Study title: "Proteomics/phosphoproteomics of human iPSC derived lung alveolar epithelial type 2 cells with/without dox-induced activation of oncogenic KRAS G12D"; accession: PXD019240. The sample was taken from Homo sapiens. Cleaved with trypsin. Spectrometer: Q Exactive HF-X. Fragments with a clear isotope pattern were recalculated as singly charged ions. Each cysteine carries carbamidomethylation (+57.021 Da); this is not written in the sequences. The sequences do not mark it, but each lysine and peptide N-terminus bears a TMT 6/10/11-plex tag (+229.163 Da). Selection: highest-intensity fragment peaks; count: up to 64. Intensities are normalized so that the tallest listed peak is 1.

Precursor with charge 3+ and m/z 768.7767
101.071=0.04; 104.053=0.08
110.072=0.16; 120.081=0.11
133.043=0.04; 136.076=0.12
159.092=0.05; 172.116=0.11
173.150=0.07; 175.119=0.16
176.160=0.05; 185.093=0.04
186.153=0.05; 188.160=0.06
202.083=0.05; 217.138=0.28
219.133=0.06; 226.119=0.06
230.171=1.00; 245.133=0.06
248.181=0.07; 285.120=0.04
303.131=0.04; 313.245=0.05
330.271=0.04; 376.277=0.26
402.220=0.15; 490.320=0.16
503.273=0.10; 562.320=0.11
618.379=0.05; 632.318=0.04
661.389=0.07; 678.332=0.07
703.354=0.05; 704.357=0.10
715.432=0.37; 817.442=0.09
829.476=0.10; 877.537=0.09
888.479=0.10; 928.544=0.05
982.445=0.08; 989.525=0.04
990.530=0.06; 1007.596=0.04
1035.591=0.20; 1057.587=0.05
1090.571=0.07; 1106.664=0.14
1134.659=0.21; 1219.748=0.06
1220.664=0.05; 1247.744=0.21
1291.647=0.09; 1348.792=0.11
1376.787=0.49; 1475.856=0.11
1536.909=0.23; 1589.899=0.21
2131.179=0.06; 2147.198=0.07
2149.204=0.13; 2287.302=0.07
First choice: GDFEKVLEVNPQNK [0.99]
Modifications: only the fixed ones | Precursor error: -0.5 ppm | Share of listed intensity explained: 55% | Species: Homo sapiens | Precursor neutral mass: 2303.308 Da | Residues the ladder does not order: G1-D2, F3-E4
Fragment ions: 101.071 -> immonium Q; 120.081 -> immonium F; 230.171 -> intact tag; 376.277 -> y1; 402.220 -> b2; 490.320 -> y2; 618.379 -> y3; 678.332 -> b4; 715.432 -> y4; 829.476 -> y5; 928.544 -> y6; 1007.596 -> a5; 1035.591 -> b5; 1057.587 -> y7; 1106.664 -> a6; 1134.659 -> b6; 1219.748 -> a7; 1247.744 -> b7; 1348.792 -> a8; 1376.787 -> b8; 1475.856 -> b9; 1589.899 -> b10